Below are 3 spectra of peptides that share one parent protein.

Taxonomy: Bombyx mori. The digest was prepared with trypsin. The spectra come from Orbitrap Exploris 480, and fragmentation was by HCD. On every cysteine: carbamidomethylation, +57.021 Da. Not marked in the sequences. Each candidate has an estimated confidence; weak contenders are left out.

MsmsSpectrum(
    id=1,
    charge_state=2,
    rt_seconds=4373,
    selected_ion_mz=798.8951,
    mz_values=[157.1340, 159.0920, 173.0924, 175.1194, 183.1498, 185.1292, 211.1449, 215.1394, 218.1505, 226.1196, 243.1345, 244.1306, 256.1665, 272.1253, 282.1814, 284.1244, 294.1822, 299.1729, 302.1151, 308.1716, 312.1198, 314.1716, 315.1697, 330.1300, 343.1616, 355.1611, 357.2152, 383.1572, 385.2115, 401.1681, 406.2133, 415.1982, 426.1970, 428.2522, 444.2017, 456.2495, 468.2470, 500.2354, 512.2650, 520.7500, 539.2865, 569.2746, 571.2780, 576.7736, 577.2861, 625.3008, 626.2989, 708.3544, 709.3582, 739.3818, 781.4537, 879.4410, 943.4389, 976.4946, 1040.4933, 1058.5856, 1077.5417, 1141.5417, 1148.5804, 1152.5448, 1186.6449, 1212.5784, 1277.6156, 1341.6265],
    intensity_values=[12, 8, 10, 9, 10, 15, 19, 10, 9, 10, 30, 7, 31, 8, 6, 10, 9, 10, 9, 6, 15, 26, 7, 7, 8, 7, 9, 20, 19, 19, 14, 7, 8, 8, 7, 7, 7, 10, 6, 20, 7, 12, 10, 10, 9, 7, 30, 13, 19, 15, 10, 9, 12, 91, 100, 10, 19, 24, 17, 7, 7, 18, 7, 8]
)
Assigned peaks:
- y2 +AK, 218.15
- y4 +GM, 406.21
- y5 +Y, 569.27
- y6 +G, 626.30
- y7 +I, 739.38
- y9 +GM(+15.99), 943.44
- y10 +P, 1040.49
- y10^2+, 520.75
- y11 +T, 1141.54
- y11^2+, 571.28
- y12 +A, 1212.58
- y13 +E, 1341.63
- b3 +AAL, 256.17
- b4 +E, 385.21
- b5 +A, 456.25
- y9-64, 879.44
- y10-64, 976.49
- y11-64, 1077.54
- y12-64, 1148.58
- y13-64, 1277.62
- b6-18, 539.29
- a4, 357.22
- a5, 428.25
- int PGM(+15.99), 302.12
- int ALE, 314.17
Likeliest peptide: AALEATPGM(+15.99)IGYGMAK (prob. 99%)

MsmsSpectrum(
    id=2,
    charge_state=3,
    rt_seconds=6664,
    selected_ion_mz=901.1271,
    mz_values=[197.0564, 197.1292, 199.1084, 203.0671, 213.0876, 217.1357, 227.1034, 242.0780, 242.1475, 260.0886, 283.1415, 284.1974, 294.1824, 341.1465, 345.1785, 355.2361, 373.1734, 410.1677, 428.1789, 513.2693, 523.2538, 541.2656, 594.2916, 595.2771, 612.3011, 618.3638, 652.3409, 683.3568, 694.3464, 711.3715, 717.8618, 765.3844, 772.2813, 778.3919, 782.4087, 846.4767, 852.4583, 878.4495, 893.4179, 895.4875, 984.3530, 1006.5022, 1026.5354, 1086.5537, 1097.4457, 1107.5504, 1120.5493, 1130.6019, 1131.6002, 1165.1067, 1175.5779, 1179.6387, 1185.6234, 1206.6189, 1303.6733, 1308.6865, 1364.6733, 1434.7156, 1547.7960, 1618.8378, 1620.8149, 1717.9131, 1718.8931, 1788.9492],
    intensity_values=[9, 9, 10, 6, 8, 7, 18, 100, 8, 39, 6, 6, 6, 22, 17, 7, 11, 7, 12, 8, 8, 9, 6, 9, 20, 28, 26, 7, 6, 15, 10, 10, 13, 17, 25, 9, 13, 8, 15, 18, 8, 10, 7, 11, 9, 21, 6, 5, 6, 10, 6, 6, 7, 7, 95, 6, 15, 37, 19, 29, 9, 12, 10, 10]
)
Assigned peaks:
- y6, 778.39
- y7 +D, 893.42
- y8 +L, 1006.50
- y9 +T, 1107.55
- y10 +V, 1206.62
- y11 +P, 1303.67
- y11^2+, 652.34
- y12 +M, 1434.72
- y12^2+, 717.86
- y13 +I, 1547.80
- y14 +A, 1618.84
- y15 +V, 1717.91
- y16 +A, 1788.95
- y21^2+, 1165.11
- b2 +DS, 203.07
- b3 +G, 260.09
- b4 +L, 373.17
- b3-18, 242.08
- a4, 345.18
- int PV, 197.13
- int PE-28, 199.11
- int PE, 227.10
- int LAV, 284.20
- int PEN, 341.15
- int LAVA, 355.24
- int PENS, 428.18
- int PENSL, 541.27
- int PENSLA, 612.30
Likeliest peptide: DSGLPENSLAVAIMPVTLDTEMNRK (prob. 99%)

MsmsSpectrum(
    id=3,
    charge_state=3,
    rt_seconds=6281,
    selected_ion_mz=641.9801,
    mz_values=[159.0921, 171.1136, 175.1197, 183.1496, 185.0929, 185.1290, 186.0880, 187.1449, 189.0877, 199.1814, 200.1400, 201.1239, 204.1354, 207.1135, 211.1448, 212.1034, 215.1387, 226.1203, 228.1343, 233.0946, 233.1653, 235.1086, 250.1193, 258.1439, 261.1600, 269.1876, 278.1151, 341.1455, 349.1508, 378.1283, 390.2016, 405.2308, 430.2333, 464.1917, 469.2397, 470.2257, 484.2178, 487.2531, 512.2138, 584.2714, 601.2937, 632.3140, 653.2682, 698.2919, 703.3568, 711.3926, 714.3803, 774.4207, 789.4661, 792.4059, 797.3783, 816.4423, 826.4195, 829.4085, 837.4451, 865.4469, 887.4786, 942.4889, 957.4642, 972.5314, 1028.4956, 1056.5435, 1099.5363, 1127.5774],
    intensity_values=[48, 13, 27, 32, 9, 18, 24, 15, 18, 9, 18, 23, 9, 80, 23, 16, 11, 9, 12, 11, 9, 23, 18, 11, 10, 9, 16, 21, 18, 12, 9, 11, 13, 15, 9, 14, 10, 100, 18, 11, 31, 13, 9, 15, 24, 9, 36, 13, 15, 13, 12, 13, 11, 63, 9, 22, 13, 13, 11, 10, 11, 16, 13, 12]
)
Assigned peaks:
- y3 +NEK, 390.20
- y4 +P, 487.25
- y5 +N, 601.29
- y6 +L, 714.38
- y7 +D, 829.41
- y8 +I, 942.49
- y9 +N, 1056.54
- y10 +A, 1127.58
- b2 +SF, 235.11
- b3 +N, 349.15
- b4 +Y, 512.21
- b5 +W, 698.29
- y2-18, 258.14
- y4-18, 469.24
- y4-17, 470.23
- y5-17, 584.27
- a2, 207.11
- a4, 484.22
- int VA, 171.11
- int AN, 186.09
- int NI-28, 200.14
- int NP, 212.10
- int NI, 228.13
- int NY-28, 250.12
- int NY, 278.12
- int PNE, 341.15
- int NYW, 464.19
- imm(W), 159.09
Likeliest peptide: SFNYWVANIDLNPNEK (prob. 99%)

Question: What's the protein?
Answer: Dihydropteridine reductase (101742526, A0A8R2M6A5).

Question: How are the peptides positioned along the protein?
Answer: SFNYWVANIDLNPNEK (25-40), AALEATPGMIGYGMAK (131-146), DSGLPENSLAVAIMPVTLDTEMNRK (160-184).

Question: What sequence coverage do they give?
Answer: 57 of 234 residues; coverage 24%.